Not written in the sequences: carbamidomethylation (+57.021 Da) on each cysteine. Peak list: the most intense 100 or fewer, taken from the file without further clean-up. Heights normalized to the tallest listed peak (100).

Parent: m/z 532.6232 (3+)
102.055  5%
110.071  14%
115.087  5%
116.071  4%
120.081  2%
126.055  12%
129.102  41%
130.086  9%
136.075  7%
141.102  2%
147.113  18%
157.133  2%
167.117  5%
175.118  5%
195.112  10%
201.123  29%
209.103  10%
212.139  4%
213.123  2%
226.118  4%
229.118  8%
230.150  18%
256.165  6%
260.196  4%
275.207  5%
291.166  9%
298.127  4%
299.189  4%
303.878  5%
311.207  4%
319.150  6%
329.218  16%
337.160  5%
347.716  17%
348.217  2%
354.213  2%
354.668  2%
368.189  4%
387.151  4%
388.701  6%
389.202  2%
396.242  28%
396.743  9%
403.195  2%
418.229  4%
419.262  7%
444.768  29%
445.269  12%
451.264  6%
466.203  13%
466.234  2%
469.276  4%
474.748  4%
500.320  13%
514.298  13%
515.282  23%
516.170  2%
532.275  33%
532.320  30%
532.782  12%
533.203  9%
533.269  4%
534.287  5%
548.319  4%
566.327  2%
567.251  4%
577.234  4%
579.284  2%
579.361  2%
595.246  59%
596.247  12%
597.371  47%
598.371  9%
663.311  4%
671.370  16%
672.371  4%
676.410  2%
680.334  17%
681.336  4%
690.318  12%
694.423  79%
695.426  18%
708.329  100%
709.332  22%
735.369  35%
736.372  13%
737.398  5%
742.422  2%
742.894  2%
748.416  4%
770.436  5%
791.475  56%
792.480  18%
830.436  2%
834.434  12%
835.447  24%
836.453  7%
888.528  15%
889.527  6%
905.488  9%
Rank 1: HAQEELPPPPPQKK (firm, 99%)
Modified residues: none | Formula: C72H114N20O21 | Matched intensity: 63% | Cleavages seen: 11 of 13 | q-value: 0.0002 | From protein: Dystrophin (DMD, P11532) | Residues: 698-711 | Precursor neutral mass: 1594.848 Da | Order not fixed by the main ion series: H1-A2, P11-Q12
Assigned peaks: 147.113: y1, 275.207: y2, 500.320: y4, 597.371: y5, 299.189: y5^2, 694.423: y6, 347.716: y6^2, 791.475: y7, 396.242: y7^2, 888.528: y8, 444.768: y8^2, 209.103: b2, 337.160: b3, 466.203: b4, 595.246: b5, 298.127: b5^2, 708.329: b6, 354.668: b6^2, 403.195: b7^2, 129.102: y1-H2O, 130.086: y1-NH3, 319.150: b3-H2O, 577.234: b5-H2O, 690.318: b6-H2O, 567.251: a5, 680.334: a6, 167.117: internal-PP-CO, 195.112: internal-PP, 226.118: internal-PQ, 354.213: internal-PQK, 387.151: internal-QEE, 451.264: internal-PPQK, 548.319: internal-PPPQK, 102.055: imm E, 110.071: imm H, 348.217: y6^2 13C, 396.743: y7^2 13C, 445.269: y8^2 13C, 596.247: b5 13C, 598.371: y5 13C, 681.336: a6 13C, 695.426: y6 13C, 709.332: b6 13C, 792.480: y7 13C, 889.527: y8 13C

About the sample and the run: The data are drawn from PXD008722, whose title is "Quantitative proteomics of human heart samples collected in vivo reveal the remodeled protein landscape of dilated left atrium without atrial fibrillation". The sample comes from Homo sapiens. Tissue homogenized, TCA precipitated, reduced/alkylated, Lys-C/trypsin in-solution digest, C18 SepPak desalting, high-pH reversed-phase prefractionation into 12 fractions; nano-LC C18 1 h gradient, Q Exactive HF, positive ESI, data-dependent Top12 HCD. Recorded for this sample: material: right atrium biopsy; clinical group: mitral valve regurgitation; fraction: 1. Protease: trypsin. Spectra were acquired by HCD fragmentation.